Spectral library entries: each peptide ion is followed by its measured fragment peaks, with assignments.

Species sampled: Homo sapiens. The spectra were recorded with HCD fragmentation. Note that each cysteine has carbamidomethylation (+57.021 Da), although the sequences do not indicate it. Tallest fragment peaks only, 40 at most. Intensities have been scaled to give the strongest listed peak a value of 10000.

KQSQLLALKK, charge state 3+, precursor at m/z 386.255
    120.082 (640) <b2-H2O 2+>
    129.103 (9375) <y1-H2O>
    130.087 (623) <y1-NH3>
    131.071 (594)
    133.087 (529)
    147.114 (1105) <y1>
    157.135 (775) <int(LA-CO)>
    175.098 (470)
    175.121 (486)
    185.130 (816) <int(LA)>
    216.100 (764) <int(QS)>
    222.634 (476)
    225.044 (523)
    230.170 (610) <y4 2+>
    239.097 (467)
    240.136 (555) <b2-NH3>
    242.188 (1705) <int(LK)>
    257.163 (557) <b2>
    257.199 (762) <y2-H2O>
    275.210 (3525) <y2>
    286.713 (889) <y5 2+>
    329.183 (594) <int(SQL)>
    344.158 (501) <int(QSQ)>
    361.222 (1378)
    380.580 (776) <parent-NH3 3+>
    388.296 (2327) <y3>
    437.220 (1121)
    438.203 (473)
    455.228 (3616) <b4-NH3>
    459.333 (10000) <y4>
    472.256 (4143) <b4>
    474.304 (581)
    506.318 (595) <y9-NH3 2+>
    550.302 (478)
    557.344 (569) <a5>
    567.328 (635) <b5-H2O>
    568.313 (3005) <b5-NH3>
    572.418 (4556) <y5>
    585.340 (5605) <b5>
    685.500 (585) <y6>
Posterior probability: 99%

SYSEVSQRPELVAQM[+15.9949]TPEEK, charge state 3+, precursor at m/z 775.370
    136.075 (1118) <immonium Y>
    147.113 (437) <y1>
    199.180 (499)
    217.082 (906) <int(SE)>
    223.108 (10000) <a2>
    227.175 (1694)
    244.166 (934)
    251.102 (3154) <b2>
    258.145 (1063) <y2-H2O>
    275.171 (971)
    313.024 (898)
    320.124 (532) <b3-H2O>
    387.187 (1240) <y3-H2O>
    419.228 (488)
    449.167 (1093) <b4-H2O>
    502.249 (2723) <y4>
    548.239 (459) <b5-H2O>
    603.300 (461) <y5>
    605.295 (1124)
    661.836 (950)
    742.921 (1043)
    750.339 (985) <y6>
    836.932 (507)
    847.938 (1369) <y15-CH4SO 2+>
    878.388 (525) <y7>
    879.937 (3317) <y15 2+>
    923.463 (465)
    929.477 (3691) <y16 2+>
    945.467 (419)
    949.438 (1066) <y8>
    993.988 (1732) <y17 2+>
    1005.501 (2637)
    1006.021 (1152)
    1009.534 (429)
    1024.490 (447)
    1028.999 (1143) <y18-NH3 2+>
    1037.512 (6311) <y18 2+>
    1133.537 (543)
    1138.557 (436)
    1209.580 (899)
Posterior probability: 90%

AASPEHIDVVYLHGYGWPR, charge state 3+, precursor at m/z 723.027
    110.072 (10000) <immonium H>
    115.087 (1438) <a2>
    120.081 (2825)
    129.102 (3284)
    130.086 (1426)
    136.076 (7637) <immonium Y>
    143.081 (2345) <b2>
    147.113 (2803)
    175.119 (1714) <y1>
    201.123 (6465) <int(ID-CO)>
    229.118 (2952) <int(ID)>
    230.118 (1127)
    251.149 (1326) <int(HI)>
    255.146 (1205) <y2-NH3>
    278.156 (1274)
    279.096 (1194)
    330.165 (1202)
    392.183 (1234)
    393.184 (1636)
    436.711 (4634) <y7 2+>
    446.192 (1182)
    515.270 (1401) <y4>
    571.296 (1190)
    609.254 (1482)
    646.661 (1151) <y16 3+>
    647.320 (1157)
    675.661 (1145)
    678.338 (2080) <y5>
    735.357 (7388) <y6>
    770.371 (2373)
    856.438 (1274) <y14 2+>
    872.413 (5400) <y7>
    877.432 (1464)
    920.445 (1885) <b9>
    985.497 (1675) <y8>
    998.484 (2876)
    1019.513 (2211) <b10>
    1148.561 (2025) <y9>
    1182.580 (1365) <b11>
    1461.716 (1196) <y12>
Posterior probability: 99%

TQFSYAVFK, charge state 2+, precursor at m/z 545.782
    119.081 (9463)
    120.080 (2445) <immonium F>
    129.102 (2499) <y1-H2O>
    130.086 (1318) <y1-NH3>
    136.075 (2244) <immonium Y>
    147.112 (1825) <y1>
    178.049 (1545)
    195.076 (6509)
    202.118 (685) <a2>
    212.102 (1897) <b2-H2O>
    213.086 (698) <b2-NH3>
    223.107 (772) <int(SY-CO)>
    230.113 (10000) <b2>
    235.106 (1022) <int(FS)>
    251.102 (1052) <int(SY)>
    271.107 (679)
    276.171 (1017) <y2-H2O>
    294.180 (5830) <y2>
    322.139 (2411) <int(SYA)>
    380.160 (1464) <int(FSY-H2O)>
    393.251 (2257) <y3>
    398.169 (1085) <int(FSY)>
    403.197 (1006)
    421.207 (1404) <int(SYAV)>
    464.287 (2357) <y4>
    469.207 (2786) <int(FSYA)>
    486.251 (833) <y8-H2O 2+>
    506.742 (1136)
    523.254 (970)
    540.284 (811)
    550.267 (1392)
    568.273 (1434)
    580.242 (932)
    627.351 (1877) <y5>
    638.395 (817)
    673.360 (808)
    714.381 (4202) <y6>
    861.448 (8223) <y7>
    972.486 (834) <y8-NH3>
    983.539 (635)
Posterior probability: 99%